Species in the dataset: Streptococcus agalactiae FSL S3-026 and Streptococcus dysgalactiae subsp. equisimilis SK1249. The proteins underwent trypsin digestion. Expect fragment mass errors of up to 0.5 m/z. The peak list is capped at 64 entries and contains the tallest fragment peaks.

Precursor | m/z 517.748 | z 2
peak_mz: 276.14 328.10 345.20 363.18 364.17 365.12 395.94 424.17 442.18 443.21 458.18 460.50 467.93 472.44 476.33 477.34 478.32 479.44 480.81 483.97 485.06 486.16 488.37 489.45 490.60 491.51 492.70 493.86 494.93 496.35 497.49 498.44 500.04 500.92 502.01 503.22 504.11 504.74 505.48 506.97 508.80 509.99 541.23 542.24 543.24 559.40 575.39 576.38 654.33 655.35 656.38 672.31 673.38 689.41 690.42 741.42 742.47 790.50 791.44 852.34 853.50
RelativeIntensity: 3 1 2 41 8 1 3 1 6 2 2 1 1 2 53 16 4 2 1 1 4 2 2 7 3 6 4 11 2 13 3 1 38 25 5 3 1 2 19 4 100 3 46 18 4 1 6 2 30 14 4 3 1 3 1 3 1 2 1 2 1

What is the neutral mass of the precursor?
A neutral mass of 1033.481 Da follows from (m/z − 1.00728) × 2.

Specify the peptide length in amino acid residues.
It has 9 residues.

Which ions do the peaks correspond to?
{"y2": 276.14, "y3": 363.18, "y3 isotope": 364.17, "y7++": 395.94, "b4-H2O": 442.18, "y4": 476.33, "y4 isotope": 477.34, "prec-H2O++": 508.80, "b5-H2O": 541.23, "y5": 575.39, "y5 isotope": 576.38, "b6-H2O": 654.33, "y6": 689.41, "y6 isotope": 690.42, "b7-H2O": 741.42, "b7-H2O isotope": 742.47}

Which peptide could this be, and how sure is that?
EDTNVLSEK [90%]

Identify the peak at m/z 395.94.
m/z 395.94 corresponds to y7++, i.e. the last 7 residues (TNVLSEK), charge 2+.